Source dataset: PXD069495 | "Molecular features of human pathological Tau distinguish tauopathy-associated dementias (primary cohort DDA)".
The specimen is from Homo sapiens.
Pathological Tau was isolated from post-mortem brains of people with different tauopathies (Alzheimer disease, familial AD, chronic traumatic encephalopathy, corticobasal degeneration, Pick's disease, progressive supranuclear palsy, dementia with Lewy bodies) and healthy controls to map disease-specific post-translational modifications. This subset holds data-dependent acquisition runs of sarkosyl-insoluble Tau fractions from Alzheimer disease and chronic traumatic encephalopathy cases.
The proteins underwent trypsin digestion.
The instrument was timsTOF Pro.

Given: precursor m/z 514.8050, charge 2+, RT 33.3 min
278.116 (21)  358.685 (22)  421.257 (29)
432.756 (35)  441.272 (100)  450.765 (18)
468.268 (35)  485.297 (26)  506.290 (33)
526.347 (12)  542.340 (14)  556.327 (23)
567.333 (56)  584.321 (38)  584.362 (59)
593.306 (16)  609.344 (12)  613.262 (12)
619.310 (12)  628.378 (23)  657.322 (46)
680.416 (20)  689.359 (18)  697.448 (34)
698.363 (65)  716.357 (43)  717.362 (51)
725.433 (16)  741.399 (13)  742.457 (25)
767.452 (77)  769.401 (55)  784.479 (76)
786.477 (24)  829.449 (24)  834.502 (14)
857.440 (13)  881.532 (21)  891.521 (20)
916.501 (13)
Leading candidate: HGLIYNALK [confident, 99%]
Modifications: none; Formula: C48H77N13O12; Explained intensity: 20%; Bonds covered: 5 of 8; Neutral mass: 1027.595 Da
Peak annotations:
  698.363 b6
  769.401 b7
  584.321 b5
  506.290 parent-NH3^2
  421.257 b4
  556.327 a5
  834.502 y7